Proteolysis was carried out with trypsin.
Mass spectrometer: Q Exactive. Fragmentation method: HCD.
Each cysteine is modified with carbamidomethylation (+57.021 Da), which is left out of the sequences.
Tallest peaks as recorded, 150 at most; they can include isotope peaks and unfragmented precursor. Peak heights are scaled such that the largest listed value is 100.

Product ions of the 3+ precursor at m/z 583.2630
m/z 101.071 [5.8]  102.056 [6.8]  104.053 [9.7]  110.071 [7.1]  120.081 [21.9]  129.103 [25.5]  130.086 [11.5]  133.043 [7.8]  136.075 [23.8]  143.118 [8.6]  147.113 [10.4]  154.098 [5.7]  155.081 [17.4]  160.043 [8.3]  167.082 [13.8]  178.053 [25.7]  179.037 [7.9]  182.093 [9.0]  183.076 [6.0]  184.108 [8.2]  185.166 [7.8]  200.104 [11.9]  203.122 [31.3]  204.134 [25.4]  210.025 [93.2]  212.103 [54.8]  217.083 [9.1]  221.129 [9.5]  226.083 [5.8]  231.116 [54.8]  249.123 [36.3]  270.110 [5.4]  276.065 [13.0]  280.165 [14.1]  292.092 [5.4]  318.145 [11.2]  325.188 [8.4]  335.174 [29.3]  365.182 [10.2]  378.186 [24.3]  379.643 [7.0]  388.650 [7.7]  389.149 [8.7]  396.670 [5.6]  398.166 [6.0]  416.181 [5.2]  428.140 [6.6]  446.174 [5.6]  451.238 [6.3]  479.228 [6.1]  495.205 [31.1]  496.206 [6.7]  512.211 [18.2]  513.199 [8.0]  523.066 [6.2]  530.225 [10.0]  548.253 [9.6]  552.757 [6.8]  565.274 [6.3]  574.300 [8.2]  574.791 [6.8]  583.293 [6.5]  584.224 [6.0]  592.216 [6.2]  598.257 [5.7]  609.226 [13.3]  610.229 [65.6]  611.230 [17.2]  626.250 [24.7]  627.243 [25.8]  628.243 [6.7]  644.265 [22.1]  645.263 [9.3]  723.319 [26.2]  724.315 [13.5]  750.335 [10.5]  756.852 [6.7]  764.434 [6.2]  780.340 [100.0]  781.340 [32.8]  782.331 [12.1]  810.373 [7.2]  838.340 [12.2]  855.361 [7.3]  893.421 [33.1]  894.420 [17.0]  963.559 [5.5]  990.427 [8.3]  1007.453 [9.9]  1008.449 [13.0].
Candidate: QASENNPNLGIDCMGK
Certainty: confident
Modifications: only the fixed ones; Theoretical neutral mass: 1746.7665 Da; Share of listed intensity explained: 58%; Measured neutral mass: 1746.767 Da
Ion assignments: 101.071 is a1, 102.056 is imm. E, 104.053 is imm. M, 129.103 is y1-H2O, 130.086 is y1-NH3, 133.043 is imm. C(cam), 147.113 is y1, 182.093 is b2-H2O, 183.076 is b2-NH3, 184.108 is internal-NP-CO, 200.104 is b2, 204.134 is y2, 212.103 is internal-NP, 217.083 is internal-SE, 270.110 is b3-NH3, 276.065 is internal-DC, 318.145 is y3-NH3, 325.188 is internal-PNL, 335.174 is y3, 389.149 is internal-IDC, 398.166 is b4-H2O, 416.181 is b4, 446.174 is internal-GIDC, 495.205 is y4, 496.206 is y4+i, 512.211 is b5-H2O, 513.199 is b5-NH3, 530.225 is b5, 552.757 is y10(2+), 592.216 is y5-H2O, 610.229 is y5, 611.230 is y5+i, 626.250 is b6-H2O, 627.243 is b6-NH3, 628.243 is b6-NH3+i, 644.265 is b6, 645.263 is b6+i, 723.319 is y6, 780.340 is y7, 781.340 is y7+i, 810.373 is y15(2+), 838.340 is b8-NH3, 855.361 is b8, 893.421 is y8, 894.420 is y8+i, 990.427 is y9-NH3, 1007.453 is y9, 1008.449 is b10-NH3